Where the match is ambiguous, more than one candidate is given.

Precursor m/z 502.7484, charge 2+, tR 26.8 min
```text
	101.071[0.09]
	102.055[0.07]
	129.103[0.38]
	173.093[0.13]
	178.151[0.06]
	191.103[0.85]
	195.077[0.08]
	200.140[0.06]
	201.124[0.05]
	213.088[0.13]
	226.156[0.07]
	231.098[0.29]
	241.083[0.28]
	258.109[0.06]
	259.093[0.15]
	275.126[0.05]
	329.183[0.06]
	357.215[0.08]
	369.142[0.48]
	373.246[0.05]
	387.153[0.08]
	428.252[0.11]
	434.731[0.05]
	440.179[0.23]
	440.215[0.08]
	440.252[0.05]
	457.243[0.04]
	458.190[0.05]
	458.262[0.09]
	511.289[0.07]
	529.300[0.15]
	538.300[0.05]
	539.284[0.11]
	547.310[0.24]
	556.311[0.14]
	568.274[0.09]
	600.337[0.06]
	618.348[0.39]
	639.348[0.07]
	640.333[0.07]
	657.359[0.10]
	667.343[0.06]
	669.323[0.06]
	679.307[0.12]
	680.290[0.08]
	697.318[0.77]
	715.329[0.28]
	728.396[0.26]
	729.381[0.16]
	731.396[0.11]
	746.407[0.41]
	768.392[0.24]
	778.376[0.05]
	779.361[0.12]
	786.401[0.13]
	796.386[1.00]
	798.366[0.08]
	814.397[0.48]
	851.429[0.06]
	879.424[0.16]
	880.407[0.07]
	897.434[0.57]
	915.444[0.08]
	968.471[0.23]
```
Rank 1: EEQAKEVTA (firm)
Mods: none
Chemical formula: C41H69N11O18
Mass error: +0.0 ppm
Cleavages seen: 6 of 8
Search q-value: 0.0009
Source protein: Eukaryotic translation initiation factor 4 gamma 1 (EIF4G1, Q04637)
Organism: Homo sapiens
Measured neutral mass: 1003.482 Da
Interpreted peaks:
796.386 → b7-H2O
191.103 → y2
697.318 → b6-H2O
897.434 → b8-H2O
369.142 → b3-H2O
814.397 → b7
746.407 → y7
618.348 → y6
231.098 → a2
715.329 → b6
241.083 → b2-H2O
728.396 → y7-H2O
547.310 → y5
440.179 → b4-H2O
729.381 → y7-NH3
529.300 → y5-H2O
259.093 → b2
786.401 → a7
173.093 → y2-H2O
428.252 → int. AKEV
458.262 → int. KEVT
568.274 → b5-H2O
101.071 → immonium Q
357.215 → int. KEV
387.153 → b3
915.444 → b8
102.055 → a1
200.140 → int. AK
258.109 → int. EQ
329.183 → int. AKE
600.337 → y6-H2O
201.124 → int. VT
458.190 → b4
457.243 → int. EQAK

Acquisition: Organism(s): Homo sapiens. The sample: strain: HCT116; material: colon cancer cells. Take into account that no protease digestion was applied to these peptides. The mass spectrometer was Orbitrap Fusion Lumos.